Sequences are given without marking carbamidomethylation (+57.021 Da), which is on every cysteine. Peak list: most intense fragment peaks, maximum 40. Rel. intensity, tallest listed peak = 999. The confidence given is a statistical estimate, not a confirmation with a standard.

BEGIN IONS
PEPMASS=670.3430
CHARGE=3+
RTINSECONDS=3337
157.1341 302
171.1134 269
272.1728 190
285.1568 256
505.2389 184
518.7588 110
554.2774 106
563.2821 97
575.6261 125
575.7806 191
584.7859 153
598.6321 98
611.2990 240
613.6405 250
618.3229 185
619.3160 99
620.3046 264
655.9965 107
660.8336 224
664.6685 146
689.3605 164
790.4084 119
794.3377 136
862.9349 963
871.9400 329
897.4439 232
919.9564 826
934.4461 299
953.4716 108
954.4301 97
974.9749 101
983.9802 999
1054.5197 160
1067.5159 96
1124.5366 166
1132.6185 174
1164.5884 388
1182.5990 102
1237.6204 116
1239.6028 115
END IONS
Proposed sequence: AVNPNIRDDELT[Dehydrated]AIESNR - 35%
Fragment assignments:
b2	171.11
b3	285.16
y4	505.24
y15(3+)	575.63
y16(3+)	613.64
y5	618.32
b11(2+)	619.32
b12(2+)	660.83
precursor-NH3(3+)	664.67
y6	689.36
y15(2+)	862.93
y16(2+)	919.96
b10	1124.54
b11	1237.62

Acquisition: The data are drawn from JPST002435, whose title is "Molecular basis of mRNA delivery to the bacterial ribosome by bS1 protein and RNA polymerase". Sample origin: Escherichia coli. Sample details: fraction: peptide SEC fraction 10. The enzyme used for digestion was trypsin. Precursors were fragmented using HCD; instrument: Orbitrap Fusion Lumos.